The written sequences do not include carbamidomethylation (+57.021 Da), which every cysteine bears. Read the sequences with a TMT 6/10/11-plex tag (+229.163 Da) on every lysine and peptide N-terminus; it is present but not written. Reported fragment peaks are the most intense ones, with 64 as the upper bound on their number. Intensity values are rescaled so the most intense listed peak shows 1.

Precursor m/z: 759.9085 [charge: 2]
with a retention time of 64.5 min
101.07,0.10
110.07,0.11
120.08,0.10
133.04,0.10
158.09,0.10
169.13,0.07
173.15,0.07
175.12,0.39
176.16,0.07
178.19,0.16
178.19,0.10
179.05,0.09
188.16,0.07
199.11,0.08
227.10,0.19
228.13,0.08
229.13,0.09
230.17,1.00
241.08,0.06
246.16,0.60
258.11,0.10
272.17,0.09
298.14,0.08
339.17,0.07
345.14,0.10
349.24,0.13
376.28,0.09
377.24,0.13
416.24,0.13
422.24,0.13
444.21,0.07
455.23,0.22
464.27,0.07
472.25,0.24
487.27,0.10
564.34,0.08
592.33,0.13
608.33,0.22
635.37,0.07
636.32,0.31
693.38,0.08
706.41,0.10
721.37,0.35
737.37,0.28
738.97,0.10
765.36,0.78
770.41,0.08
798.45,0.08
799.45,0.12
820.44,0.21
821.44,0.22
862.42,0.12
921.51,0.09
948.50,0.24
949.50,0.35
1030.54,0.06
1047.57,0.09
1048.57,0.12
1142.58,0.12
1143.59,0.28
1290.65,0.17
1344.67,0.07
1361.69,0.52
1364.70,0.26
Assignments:
175.12  y1 +R
246.16  y2 +A
472.25  y4 +PE
798.45  y7 +VQV
1142.58  y10 +SQE
377.24  b1 +F
464.27  b2 +S
592.33  b3 +Q
721.37  b4 +E
820.44  b5 +V
948.50  b6 +Q
1047.57  b7 +V
158.09  y1-NH3
229.13  y2-NH3
455.23  y4-NH3
1030.54  b7-NH3
349.24  a1
564.34  a3
693.38  a4
298.14  PEA internal
345.14  SQE internal
444.21  SQEV internal
101.07  immonium Q
120.08  immonium F
230.17  tag ion
821.44  b5 isotope
First choice: FSQEVQVPEAR, 99%
Mods: only the fixed ones | Calculated mass: 1517.8041 Da | Precursor error: -1.1 ppm | Share of listed intensity explained: 46% | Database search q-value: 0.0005 | Protein: Ribonucleoside-diphosphate reductase subunit M2 B (RRM2B, Q7LG56) | Residues: 111-121 | Observed mass: 1517.802 Da | Order taken from the database: P8-E9

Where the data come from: Organism: Homo sapiens. Digest: trypsin. Mass spectrometer Q Exactive, fragmentation HCD.